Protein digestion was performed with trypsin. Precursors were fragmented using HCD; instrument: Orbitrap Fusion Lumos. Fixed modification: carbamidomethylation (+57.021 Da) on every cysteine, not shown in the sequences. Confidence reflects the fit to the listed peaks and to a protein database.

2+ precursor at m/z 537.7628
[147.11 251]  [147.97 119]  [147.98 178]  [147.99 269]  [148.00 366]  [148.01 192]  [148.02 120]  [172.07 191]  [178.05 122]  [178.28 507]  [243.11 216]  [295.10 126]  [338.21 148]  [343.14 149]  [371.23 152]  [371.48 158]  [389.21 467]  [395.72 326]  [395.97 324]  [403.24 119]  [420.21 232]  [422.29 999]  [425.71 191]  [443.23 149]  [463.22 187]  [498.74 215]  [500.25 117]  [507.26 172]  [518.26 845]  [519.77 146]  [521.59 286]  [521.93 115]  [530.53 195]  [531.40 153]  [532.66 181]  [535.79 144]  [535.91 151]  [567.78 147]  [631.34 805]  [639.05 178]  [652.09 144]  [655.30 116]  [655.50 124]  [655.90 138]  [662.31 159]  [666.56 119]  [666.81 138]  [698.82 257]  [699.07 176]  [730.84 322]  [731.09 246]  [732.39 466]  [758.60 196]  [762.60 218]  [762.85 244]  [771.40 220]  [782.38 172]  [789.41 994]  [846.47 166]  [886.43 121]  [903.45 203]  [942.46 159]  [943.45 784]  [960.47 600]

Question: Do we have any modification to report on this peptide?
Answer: Yes, list carbamylation on the N-terminus.

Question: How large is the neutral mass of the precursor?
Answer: 1073.511 Da, obtained as 2 × (m/z − 1.00728).

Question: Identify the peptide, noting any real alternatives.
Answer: [+43.0058]-AGNGTLENQK (0.90)

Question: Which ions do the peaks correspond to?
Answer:
- 147.11: y1
- 389.21: y3
- 518.26: y4
- 631.34: y5
- 732.39: y6
- 789.41: y7
- 903.45: y8
- 960.47: y9
- 172.07: b2
- 343.14: b4
- 500.25: y4-H2O
- 771.40: y7-H2O
- 886.43: y8-NH3
- 443.23: y8-H2O(2+)
- 942.46: y9-H2O
- 943.45: y9-NH3

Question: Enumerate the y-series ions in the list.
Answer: y1, y3, y4, y5, y6, y7, y8 and y9.

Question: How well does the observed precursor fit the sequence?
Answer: The calculated m/z comes out at 537.7624, for an error of +0.8 ppm.